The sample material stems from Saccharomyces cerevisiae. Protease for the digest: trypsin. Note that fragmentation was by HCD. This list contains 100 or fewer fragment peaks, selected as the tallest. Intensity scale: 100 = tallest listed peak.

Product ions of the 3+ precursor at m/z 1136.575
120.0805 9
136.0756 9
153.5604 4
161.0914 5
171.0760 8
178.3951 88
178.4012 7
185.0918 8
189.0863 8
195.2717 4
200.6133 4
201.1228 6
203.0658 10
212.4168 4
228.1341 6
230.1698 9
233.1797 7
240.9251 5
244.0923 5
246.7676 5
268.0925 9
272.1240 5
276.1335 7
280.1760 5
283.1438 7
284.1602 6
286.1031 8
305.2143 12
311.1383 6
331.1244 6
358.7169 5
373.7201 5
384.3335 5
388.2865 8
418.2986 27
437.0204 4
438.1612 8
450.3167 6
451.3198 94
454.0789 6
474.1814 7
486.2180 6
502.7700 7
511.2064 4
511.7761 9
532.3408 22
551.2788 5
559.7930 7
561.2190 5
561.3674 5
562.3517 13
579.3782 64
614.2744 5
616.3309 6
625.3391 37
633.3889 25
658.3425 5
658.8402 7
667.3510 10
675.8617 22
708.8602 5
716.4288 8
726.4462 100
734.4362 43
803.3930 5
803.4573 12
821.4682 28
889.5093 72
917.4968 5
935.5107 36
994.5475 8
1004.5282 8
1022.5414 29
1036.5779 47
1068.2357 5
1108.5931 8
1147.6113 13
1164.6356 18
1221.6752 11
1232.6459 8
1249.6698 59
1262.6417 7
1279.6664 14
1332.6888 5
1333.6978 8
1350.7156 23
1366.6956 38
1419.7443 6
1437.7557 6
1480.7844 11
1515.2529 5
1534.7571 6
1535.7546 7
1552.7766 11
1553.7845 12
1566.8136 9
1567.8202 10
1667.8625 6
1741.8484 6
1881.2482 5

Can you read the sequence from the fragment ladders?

At charge 3+, a precursor m/z of 1136.575 gives a neutral mass of 3406.703 Da.

From a start of water plus a proton (19.018), the y ions read from the C-terminal end:
y1 451.3198: +432.3020 = K(+304.21)
y2 579.3782: +128.0584 = Q
y3 726.4462: +147.0680 = F
y4 889.5093: +163.0631 = Y
y5 1036.5779: +147.0686 = F
y6 1164.6356: +128.0577 = Q
y7 1279.6664: +115.0308 = D
y8 1366.6956: +87.0292 = S
y10 1566.8136: +200.1180 = a mass that would fit L/I + S, or T + V
y11 1667.8625: +101.0489 = T
Intact peptide (MH+) less the final y ion: 1739.85 = a gap of unknown composition

b series from the N-terminal end, starting value H+ (1.007):
b1 418.2986: +417.2913 = L/I with the terminal +304.21
b2 532.3408: +114.0422 = N
b3 633.3889: +101.0481 = T
b4 734.4362: +101.0473 = T
b5 821.4682: +87.0320 = S
b6 935.5107: +114.0425 = N
b7 1022.5414: +87.0307 = S
b9 1249.6698: +227.1284 = a mass that would fit A + R, or L/I + N, or Q + V
b10 1350.7156: +101.0458 = T
b11 1437.7557: +87.0401 = S
b12 1552.7766: +115.0209 = D

Across the two ladders, b 1552.7766 to the complement of y 1667.8625: 188.08 = a mass that would fit G + M, or S + T

Combined: [+304.2071]-LNTTSNS[gap 227.1284]TSD[gap 188.08]T[gap 200.1180]SDQFYFQK[+304.2071]. These steps give only the mass of each gap. L is written for L/I.

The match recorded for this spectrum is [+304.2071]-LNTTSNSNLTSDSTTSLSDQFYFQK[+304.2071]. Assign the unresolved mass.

- NL: calculated 227.127, observed 227.1284
- ST: calculated 188.080, observed 188.08
- SL: calculated 200.116, observed 200.1180
Its calculated mass is 3406.703 Da, and the precursor gives 3406.703.

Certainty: high, 99%
Explained peaks:
F immonium: 120.0805
Y immonium: 136.0756
int. TS-CO: 161.0914
int. TS-H2O: 171.0760
int. TS: 189.0863
int. SL: 201.1228
int. SD: 203.0658
int. NL: 228.1341
int. DQ: 244.0923
int. QF: 276.1335
int. FY-CO: 283.1438
tag ion: 305.2143
int. FY: 311.1383
int. SDQ: 331.1244
b1: 418.2986
y1: 451.3198
b2: 532.3408
y2-H2O: 561.3674
y2-NH3: 562.3517
y2: 579.3782
b3: 633.3889
b4-H2O: 716.4288
y3: 726.4462
b4: 734.4362
b5-H2O: 803.4573
b5: 821.4682
y4: 889.5093
b6-H2O: 917.4968
b6: 935.5107
a7: 994.5475
b7-H2O: 1004.5282
b7: 1022.5414
y5: 1036.5779
y6-NH3: 1147.6113
y6: 1164.6356
a9: 1221.6752
b9-NH3: 1232.6459
b9: 1249.6698
y7-NH3: 1262.6417
y7: 1279.6664
b10-NH3: 1333.6978
b10: 1350.7156
y8: 1366.6956
b11-H2O: 1419.7443
b11: 1437.7557
b12-H2O: 1534.7571
b12-NH3: 1535.7546
b12: 1552.7766
b12 isotope: 1553.7845
y10: 1566.8136
y10 isotope: 1567.8202
y11: 1667.8625